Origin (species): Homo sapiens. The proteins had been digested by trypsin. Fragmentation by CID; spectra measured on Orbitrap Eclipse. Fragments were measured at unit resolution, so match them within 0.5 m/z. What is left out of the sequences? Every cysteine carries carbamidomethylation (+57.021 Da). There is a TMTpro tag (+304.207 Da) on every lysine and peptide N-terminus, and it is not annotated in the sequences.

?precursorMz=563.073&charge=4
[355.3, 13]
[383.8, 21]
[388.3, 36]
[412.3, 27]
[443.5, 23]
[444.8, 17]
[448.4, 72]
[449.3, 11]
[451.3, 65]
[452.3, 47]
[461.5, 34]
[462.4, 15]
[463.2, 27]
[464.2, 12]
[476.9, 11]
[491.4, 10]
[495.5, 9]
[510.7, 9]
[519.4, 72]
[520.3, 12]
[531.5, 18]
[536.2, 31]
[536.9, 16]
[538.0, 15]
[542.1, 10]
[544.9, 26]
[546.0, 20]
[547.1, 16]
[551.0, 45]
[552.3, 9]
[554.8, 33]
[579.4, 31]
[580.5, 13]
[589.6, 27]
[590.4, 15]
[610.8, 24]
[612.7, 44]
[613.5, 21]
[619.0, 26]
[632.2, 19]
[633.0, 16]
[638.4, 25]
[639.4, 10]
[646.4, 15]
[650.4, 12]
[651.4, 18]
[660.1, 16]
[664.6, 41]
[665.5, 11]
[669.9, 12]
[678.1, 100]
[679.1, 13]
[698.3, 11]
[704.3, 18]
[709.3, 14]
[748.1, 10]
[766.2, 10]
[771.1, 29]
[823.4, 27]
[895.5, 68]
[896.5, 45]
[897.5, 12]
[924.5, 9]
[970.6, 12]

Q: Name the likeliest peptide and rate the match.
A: DAFAGGVKPFELHPR [0.99]

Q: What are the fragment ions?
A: y7²⁺ at 448.4; b7²⁺ at 461.5; b2 at 491.4; b3 at 638.4; b3 M+1 at 639.4; y5 at 651.4; y8²⁺ at 664.6; b8²⁺ at 678.1; b4 at 709.3; y11²⁺ at 771.1; b6 at 823.4; y7 at 895.5; y7 M+1 at 896.5

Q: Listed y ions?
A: y5, y7, y8 and y11.

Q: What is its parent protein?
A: Tectonin beta-propeller repeat-containing protein 2 (TECPR2, O15040), residues 259 to 273.

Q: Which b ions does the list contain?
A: b2, b3, b4, b6, b7 and b8.

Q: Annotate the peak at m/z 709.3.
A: m/z 709.3 = b4; the first 4 residues (DAFA), charge 1+.